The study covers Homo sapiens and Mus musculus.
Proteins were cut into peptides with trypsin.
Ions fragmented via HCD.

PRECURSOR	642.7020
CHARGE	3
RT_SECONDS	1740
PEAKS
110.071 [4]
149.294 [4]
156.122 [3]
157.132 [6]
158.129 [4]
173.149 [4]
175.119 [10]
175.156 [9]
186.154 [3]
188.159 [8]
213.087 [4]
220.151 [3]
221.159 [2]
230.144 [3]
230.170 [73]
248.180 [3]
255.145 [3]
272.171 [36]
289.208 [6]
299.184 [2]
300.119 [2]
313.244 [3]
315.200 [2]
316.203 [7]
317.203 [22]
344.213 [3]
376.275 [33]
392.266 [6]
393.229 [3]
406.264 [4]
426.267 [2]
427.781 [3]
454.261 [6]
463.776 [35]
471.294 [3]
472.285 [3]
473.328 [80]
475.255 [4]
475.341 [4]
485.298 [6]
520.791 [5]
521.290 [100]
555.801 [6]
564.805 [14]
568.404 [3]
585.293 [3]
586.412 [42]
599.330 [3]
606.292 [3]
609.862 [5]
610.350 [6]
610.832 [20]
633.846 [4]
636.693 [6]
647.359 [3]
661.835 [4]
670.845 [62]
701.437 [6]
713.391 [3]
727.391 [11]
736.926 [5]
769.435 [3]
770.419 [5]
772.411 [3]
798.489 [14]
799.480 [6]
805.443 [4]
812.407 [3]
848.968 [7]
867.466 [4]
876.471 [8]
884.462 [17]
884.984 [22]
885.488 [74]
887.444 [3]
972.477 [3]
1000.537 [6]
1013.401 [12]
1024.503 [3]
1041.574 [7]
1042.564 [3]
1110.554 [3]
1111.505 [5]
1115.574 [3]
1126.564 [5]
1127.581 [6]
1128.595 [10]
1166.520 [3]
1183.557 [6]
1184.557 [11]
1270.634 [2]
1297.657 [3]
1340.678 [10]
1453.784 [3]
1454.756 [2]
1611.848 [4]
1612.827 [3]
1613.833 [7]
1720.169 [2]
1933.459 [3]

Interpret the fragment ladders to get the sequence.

Given a precursor m/z of 642.7020 and a charge of 3+, the neutral mass equals 1925.084 Da.

The y-ion series, read from the C-terminus, with a start of 19.018 (water plus a proton):
y1 376.275: +357.257 = K(+229.16)
y2 473.328: +97.053 = P
y3 586.412: +113.084 = L/I
y4 701.437: +115.025 = D
y5 798.489: +97.052 = P
y7 1000.537: +202.048 = perhaps D + S (order unknown)
y8 1115.574: +115.037 = D
Interval from the last y ion to the full peptide (MH+): 810.52 = a gap, left open

b series | from N-terminus | start H+ (1.007):
b1 317.203: +316.196 = S with the terminal +229.16
b2 454.261: +137.058 = H
b? 1041.574: +587.313 = a gap, left open
b? 1128.595: +87.021 = S
b? 1340.678: +212.083 = perhaps D + P (order unknown)
Delta (MH+ - H2O - last b): 567.40 = a gap, left open

Across the two ladders, b 454.261 to the complement of y 1115.574: 357.26 = K(+229.16)
Across the two ladders, b 1041.574 to the complement of y 1000.537: 115.01 = D

Answer: the peptide is (tmt)-SHK(tmt)DDSPDLPK(tmt), with calculated mass 1925.083 Da. These steps cannot tell L from I.

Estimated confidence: very strong, 99%
Assigned peaks: 521.290 is b5++ | 473.328 is y2 | 230.170 is whole tag | 670.845 is b8++ | 586.412 is y3 | 463.776 is b4++ | 376.275 is y1 | 317.203 is b1 | 564.805 is b6++ | 798.489 is y5 | 727.391 is b9++ | 1128.595 is b6 | 1340.678 is b8 | 1041.574 is b5 | 636.693 is precursor-H2O+++ | 289.208 is a1 | 701.437 is y4 | 454.261 is b2 | 1000.537 is y7 | 555.801 is b6-H2O++ | 610.350 is int HK(tmt)D | 736.926 is y9++ | 406.264 is b3++ | 213.087 is int PD | 110.071 is Imm-H | 661.835 is b8-H2O++ | 805.443 is y10++ | 1115.574 is y8 | 568.404 is y3-H2O | 1453.784 is b9 | 300.119 is int DSP | 426.267 is a2